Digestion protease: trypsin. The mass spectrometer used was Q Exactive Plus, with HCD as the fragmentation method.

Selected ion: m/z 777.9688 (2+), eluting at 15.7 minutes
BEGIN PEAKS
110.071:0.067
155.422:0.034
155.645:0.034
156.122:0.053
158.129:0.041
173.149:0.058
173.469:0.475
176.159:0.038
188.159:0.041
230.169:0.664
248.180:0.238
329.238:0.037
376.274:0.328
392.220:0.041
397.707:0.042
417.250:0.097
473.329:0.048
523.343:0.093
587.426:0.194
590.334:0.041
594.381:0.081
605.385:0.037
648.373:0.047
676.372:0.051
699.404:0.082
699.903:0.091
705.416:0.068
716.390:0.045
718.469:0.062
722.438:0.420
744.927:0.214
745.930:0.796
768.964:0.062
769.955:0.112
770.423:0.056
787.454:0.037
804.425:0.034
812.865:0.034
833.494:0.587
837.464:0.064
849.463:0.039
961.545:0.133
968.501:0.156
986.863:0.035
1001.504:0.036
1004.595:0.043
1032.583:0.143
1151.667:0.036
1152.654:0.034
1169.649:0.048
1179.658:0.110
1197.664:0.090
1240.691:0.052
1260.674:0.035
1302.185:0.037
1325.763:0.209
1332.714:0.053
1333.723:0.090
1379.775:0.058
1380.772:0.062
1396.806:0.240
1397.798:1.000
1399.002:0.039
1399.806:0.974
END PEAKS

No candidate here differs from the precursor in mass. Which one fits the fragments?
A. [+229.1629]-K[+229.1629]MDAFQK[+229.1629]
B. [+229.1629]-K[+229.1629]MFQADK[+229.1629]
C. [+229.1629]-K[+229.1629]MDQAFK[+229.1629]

Result: C, [+229.1629]-K[+229.1629]MDQAFK[+229.1629]. In terms of matched b and y ions, the counts are 9 for A, 7 for B and 13 for C.

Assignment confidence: secure
Interpreted peaks: 230.17 = whole tag, 376.27 = y1, 523.34 = y2, 587.43 = b1, 590.33 = b6(2+), 594.38 = y3, 705.42 = y4-NH3, 718.47 = b2, 722.44 = y4, 768.96 = prec-H2O(2+), 833.49 = b3, 837.46 = y5, 961.55 = b4, 968.50 = y6, 1004.60 = a5, 1032.58 = b5, 1151.67 = a6, 1179.66 = b6